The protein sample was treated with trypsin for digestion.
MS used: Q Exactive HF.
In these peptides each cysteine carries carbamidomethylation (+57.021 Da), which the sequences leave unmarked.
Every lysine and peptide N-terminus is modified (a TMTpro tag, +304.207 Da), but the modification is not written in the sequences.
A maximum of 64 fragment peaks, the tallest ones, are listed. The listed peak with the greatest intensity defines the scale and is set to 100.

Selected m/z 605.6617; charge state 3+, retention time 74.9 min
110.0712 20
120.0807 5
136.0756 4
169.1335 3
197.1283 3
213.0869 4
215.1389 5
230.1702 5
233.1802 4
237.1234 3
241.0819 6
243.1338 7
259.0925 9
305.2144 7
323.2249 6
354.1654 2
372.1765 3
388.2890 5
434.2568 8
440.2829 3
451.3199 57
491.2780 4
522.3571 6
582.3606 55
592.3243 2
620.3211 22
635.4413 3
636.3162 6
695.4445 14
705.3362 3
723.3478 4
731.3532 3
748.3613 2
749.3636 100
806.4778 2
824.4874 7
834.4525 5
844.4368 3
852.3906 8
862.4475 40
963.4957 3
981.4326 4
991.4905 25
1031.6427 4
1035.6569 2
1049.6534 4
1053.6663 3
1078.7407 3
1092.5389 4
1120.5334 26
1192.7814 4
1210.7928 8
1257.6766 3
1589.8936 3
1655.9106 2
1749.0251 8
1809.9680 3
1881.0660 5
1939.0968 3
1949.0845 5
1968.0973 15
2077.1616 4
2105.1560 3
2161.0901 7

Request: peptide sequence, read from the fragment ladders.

The 3+ precursor ion, m/z 605.6617, has neutral mass 1813.963 Da.

y ions in order from the C-terminus, measured from water plus a proton (19.018):
y1 451.3199: +432.3021 = K(+304.21)
y2 582.3606: +131.0407 = M
y3 695.4445: +113.0839 = L/I
y4 824.4874: +129.0429 = E
Gap from the last y ion to MH+: 990.48 = a stretch of undetermined residues

b ions, from the N-terminus, starting at a proton (1.007):
b1 434.2568: +433.2495 = E with the terminal +304.21
b2 491.2780: +57.0212 = G
b3 620.3211: +129.0431 = E
b4 749.3636: +129.0425 = E
b5 862.4475: +113.0839 = L/I
b6 991.4905: +129.0430 = E
b7 1120.5334: +129.0429 = E
End of the b ladder to MH+ - H2O: 676.43 = a stretch of undetermined residues

The matched peptide reads EGEELEELMK and has a calculated mass of 1813.963 Da. The mass differences alone cannot distinguish L from I.

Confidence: 99%
Annotation: 451.3199 y1+, 582.3606 y2+, 695.4445 y3+, 824.4874 y4+, 434.2568 b1+, 491.2780 b2+, 620.3211 b3+, 749.3636 b4+, 862.4475 b5+, 991.4905 b6+, 1120.5334 b7+, 806.4778 y4-H2O+, 731.3532 b4-H2O+, 844.4368 b5-H2O+, 592.3243 a3+, 834.4525 a5+, 963.4957 a6+, 1092.5389 a7+, 215.1389 int EL-CO, 241.0819 int EE-H2O, 243.1338 int EL, 259.0925 int EE, 354.1654 int EEL-H2O, 372.1765 int EEL, 305.2144 whole tag